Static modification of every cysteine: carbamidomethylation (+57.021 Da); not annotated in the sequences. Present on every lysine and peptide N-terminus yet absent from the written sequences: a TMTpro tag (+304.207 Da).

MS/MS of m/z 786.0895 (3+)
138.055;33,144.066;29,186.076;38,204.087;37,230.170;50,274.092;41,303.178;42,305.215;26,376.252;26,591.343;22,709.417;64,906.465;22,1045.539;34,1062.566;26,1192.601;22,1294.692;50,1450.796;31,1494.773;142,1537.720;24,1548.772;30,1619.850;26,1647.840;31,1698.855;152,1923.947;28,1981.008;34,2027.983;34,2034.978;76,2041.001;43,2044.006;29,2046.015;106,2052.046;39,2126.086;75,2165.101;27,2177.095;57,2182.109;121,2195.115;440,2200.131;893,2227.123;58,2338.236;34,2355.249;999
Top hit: ASQWERPSGGSTVGGGSK (very likely, 85%); alternatively none of these (long shot, 15%)
Mods: only the fixed ones; Formula: C88[13C]14H164N26[15N]4O33; Calculated mass: 2355.2428 Da; Precursor mass error: +1.6 ppm; Bonds covered: 6 of 17; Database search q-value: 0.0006; From protein: Peptidyl-prolyl cis-trans isomerase (Pin1, B0BNL2); Residues: 31-48; Measured neutral mass: 2355.247 Da; Termini: one end was not made by the enzyme
Fragment annotation: y5 = 709.417; y12 = 1294.692; b6-17 = 1045.539; y17 = 1981.008; y13 = 1450.796; b13 = 1647.840; b12 = 1548.772; b6 = 1062.566; b1 = 376.252; a13 = 1619.850; tag ion = 305.215; b3 = 591.343; b5 = 906.465

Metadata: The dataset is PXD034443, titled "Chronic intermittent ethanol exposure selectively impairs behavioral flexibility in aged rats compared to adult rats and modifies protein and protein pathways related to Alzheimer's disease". Sample: Rattus norvegicus. Proteins were subjected to digestion with trypsin. Instrument = Q Exactive HF.